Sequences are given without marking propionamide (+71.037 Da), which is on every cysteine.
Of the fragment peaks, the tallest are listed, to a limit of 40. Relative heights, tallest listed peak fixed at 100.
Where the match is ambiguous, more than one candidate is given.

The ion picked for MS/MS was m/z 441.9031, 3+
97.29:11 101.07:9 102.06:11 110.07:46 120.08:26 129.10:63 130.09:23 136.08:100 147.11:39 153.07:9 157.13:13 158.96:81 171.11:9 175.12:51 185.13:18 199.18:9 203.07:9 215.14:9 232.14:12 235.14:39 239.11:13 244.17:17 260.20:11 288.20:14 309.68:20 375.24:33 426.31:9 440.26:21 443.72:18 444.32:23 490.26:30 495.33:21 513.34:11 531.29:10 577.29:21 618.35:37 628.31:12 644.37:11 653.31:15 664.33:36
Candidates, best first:
#1 KLIASM(ox)SSDSLR (0.99)
PTMs: oxidation on M6
Theoretical neutral mass: 1322.6864 Da
Cleavages seen: 8 of 11
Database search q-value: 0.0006
Measured neutral mass: 1322.687 Da
Residues the ladder does not order: K1-A4
Annotation:
y1: 175.12
y2: 288.20
y3: 375.24
b4: 426.31
y4: 490.26
b5-H2O: 495.33
b5: 513.34
y5: 577.29
y6: 664.33

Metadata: Source species: Homo sapiens. Recorded for this sample: material: cerebral thrombus; clinical group: acute ischemic stroke with large vessel occlusion; treatment: mechanical thrombectomy; extract: gel portion 130-40 kDa, in-gel tryptic digest. The proteins were cleaved with trypsin. Which instrument and fragmentation? Q Exactive and HCD.